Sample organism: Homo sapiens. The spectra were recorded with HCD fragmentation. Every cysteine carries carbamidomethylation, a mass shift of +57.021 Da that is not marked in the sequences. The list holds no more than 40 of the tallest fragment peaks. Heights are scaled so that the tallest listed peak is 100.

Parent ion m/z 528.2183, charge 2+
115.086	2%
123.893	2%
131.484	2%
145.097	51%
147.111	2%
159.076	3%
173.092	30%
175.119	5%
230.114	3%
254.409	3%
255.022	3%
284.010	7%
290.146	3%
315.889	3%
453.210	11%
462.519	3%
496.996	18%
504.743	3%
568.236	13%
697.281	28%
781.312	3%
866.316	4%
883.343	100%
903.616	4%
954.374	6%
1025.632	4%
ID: TAGQ(+0.98)EDYDR, 99%
Molecular formula: C42H62N12O20
Monoisotopic mass: 1054.4203 Da
Observed mass: 1054.422 Da
Matched peaks:
115.086	2% "?"
123.893	2% "?"
131.484	2% "?"
145.097	51% "a(2)"
147.111	2% "?"
159.076	3% "?"
173.092	30% "b(2)"
175.119	5% "y(1)"
230.114	3% "b(3)"
254.409	3% "?"
255.022	3% "?"
284.010	7% "?"
290.146	3% "y(2)"
315.889	3% "?"
453.210	11% "y(3)"
462.519	3% "?"
496.996	18% "?"
504.743	3% "?"
568.236	13% "y(4)"
697.281	28% "y(5)"
781.312	3% "?"
866.316	4% "y(7)-NH3"
883.343	100% "y(7)"
903.616	4% "?"
954.374	6% "y(8)"
1025.632	4% "?"